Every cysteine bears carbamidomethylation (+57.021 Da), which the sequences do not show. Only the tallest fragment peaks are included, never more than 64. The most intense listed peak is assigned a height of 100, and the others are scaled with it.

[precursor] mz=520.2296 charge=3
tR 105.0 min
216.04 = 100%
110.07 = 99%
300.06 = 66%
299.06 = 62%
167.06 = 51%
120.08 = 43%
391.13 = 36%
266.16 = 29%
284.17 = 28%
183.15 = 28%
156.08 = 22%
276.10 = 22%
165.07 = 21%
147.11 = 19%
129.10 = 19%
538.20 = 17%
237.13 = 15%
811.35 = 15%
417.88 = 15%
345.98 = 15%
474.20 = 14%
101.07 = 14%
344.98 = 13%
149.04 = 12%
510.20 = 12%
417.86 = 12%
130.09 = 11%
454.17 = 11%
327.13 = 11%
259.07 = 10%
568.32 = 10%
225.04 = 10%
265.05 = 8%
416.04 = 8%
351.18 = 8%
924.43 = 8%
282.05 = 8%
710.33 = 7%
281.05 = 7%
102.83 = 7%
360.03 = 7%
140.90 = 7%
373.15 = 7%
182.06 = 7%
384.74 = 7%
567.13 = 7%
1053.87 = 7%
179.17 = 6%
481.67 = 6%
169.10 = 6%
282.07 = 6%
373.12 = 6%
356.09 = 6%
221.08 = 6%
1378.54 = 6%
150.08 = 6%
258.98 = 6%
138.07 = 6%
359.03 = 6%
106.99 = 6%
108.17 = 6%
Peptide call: M[+15.9949]QDFPIY[+79.9663]ANVHK
Estimated probability: 0.99
Precursor error: -1.1 ppm; Matched intensity: 51%; Bond coverage: 8 of 11; Protein match: Arf-GAP with Rho-GAP domain, ANK repeat and PH domain-containing protein 2 (Arap2, Q8BZ05); Residues: 71-82
Labelled peaks:
147.11	y1
284.17	y2
568.32	y5
811.35	y6
924.43	y7
276.10	b2
391.13	b3
538.20	b4
129.10	y1-H2O
130.09	y1-NH3
266.16	y2-H2O
259.07	b2-NH3
327.13	b3-CH4SO
373.12	b3-H2O
474.20	b4-CH4SO
510.20	a4
351.18	int NVH
454.17	int PIY[+79.9663]
101.07	immonium Q
110.07	immonium H
120.08	immonium F
216.04	immonium Y(ph)

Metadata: Species: Mus musculus. Recorded for this sample: method: TMT labelled, phosphopeptide enrichment, LC-MS/MS; extract: phosphotyrosine enrichment. The enzyme used for digestion was trypsin. For these spectra the fragmentation method was HCD.